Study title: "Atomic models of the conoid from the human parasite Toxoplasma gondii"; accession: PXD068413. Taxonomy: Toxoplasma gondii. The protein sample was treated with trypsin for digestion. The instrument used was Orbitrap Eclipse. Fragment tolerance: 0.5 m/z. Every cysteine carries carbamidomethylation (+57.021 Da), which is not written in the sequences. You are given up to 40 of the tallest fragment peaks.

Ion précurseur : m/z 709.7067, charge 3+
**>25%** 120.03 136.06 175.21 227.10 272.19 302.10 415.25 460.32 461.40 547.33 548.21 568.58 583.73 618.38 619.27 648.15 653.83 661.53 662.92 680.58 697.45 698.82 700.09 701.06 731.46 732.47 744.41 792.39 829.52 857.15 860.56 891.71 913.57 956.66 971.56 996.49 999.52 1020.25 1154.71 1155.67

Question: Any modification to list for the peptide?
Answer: No, none.

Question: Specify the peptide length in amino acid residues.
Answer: 21 amino acid residues.

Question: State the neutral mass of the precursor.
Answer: M = (m/z − 1.00728) × 3 = 2126.098 Da.

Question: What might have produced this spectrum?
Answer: DGELSRPGLATGIELASSTPR - 99%

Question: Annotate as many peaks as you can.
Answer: y1+ 175.21, y2+ 272.19, b3+ 302.10, b4+ 415.25, y4+ 460.32, y5+ 547.33, y5+ 13C 548.21, y6+ 618.38, y6+ 13C 619.27, b14++ 698.82, y7+ 731.46, y7+ 13C 732.47, y17++ 857.15, y8+ 860.56, y18++ 913.57, b10+ 996.49, b12+ 1154.71, b12+ 13C 1155.67